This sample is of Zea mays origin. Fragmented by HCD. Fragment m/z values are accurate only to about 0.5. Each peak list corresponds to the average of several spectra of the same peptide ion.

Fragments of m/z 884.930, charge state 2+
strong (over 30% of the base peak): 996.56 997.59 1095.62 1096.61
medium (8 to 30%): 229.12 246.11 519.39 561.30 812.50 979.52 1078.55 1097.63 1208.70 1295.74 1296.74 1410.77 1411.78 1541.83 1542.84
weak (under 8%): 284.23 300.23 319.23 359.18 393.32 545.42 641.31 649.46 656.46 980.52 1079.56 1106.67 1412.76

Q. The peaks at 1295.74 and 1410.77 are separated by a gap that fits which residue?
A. A residue mass of 115.03, that of aspartate (D), matches the observed gap of 115.03.

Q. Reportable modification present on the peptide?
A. No, nothing to report.

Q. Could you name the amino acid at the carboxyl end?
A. The residue is arginine (R).

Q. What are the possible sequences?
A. LNMDSIVNAYEISGSR
Probability: 99%
Lower-ranked matches: nothing close

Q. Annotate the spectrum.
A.
319.23: y3
519.39: y5
996.56: y9
1095.62: y10
1208.70: y11
1295.74: y12
1410.77: y13
1541.83: y14
359.18: b3
561.30: b5
979.52: y9-NH3
1078.55: y10-NH3
656.46: b6-H2O
980.52: y9-NH3+i
997.59: y9+i
1079.56: y10-NH3+i
1096.61: y10+i
1296.74: y12+i
1411.78: y13+i
1542.84: y14+i

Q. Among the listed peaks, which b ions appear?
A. b3 and b5.

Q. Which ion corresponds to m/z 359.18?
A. The signal at m/z 359.18 corresponds to b3, namely the first 3 residues (LNM), charge 1+.

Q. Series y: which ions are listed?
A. y3, y5, y9, y10, y11, y12, y13 and y14.